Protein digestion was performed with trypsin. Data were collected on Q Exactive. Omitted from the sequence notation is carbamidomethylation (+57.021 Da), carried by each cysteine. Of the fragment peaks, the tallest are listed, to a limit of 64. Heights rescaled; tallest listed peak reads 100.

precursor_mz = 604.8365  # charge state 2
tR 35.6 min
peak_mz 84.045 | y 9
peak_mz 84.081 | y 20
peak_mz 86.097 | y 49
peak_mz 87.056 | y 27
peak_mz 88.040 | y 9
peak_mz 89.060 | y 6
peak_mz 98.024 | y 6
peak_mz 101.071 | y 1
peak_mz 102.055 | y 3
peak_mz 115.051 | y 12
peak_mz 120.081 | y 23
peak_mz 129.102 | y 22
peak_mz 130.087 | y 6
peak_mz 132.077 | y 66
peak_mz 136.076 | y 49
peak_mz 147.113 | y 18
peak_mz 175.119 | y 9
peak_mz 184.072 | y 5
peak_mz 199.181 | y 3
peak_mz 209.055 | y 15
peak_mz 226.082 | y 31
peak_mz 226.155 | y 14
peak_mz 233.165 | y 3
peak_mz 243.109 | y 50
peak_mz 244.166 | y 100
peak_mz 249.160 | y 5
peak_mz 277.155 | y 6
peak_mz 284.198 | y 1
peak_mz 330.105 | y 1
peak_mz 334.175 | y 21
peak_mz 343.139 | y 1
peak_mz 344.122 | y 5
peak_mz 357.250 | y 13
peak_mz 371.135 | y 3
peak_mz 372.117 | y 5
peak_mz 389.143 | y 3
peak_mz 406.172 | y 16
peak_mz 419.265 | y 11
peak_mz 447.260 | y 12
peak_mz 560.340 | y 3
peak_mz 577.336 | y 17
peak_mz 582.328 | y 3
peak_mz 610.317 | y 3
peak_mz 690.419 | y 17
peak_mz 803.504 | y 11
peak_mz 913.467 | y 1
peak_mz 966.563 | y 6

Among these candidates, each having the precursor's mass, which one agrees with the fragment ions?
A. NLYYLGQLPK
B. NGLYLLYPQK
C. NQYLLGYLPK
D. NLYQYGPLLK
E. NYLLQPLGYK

Answer C: NQYLLGYLPK.

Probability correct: 99%
Peaks accounted for: 147.113 y1+ | 244.166 y2+ | 357.250 y3+ | 577.336 y5+ | 690.419 y6+ | 803.504 y7+ | 966.563 y8+ | 243.109 b2+ | 406.172 b3+ | 129.102 y1-H2O+ | 130.087 y1-NH3+ | 226.155 y2-H2O+ | 226.082 b2-NH3+ | 389.143 b3-NH3+ | 87.056 a1+ | 249.160 YL-CO internal | 277.155 YL internal | 284.198 LLG internal | 334.175 LGY internal | 447.260 YLLG internal | 84.045 immonium Q-NH3 | 84.081 immonium K-NH3 | 86.097 immonium L/I | 101.071 immonium Q | 136.076 immonium Y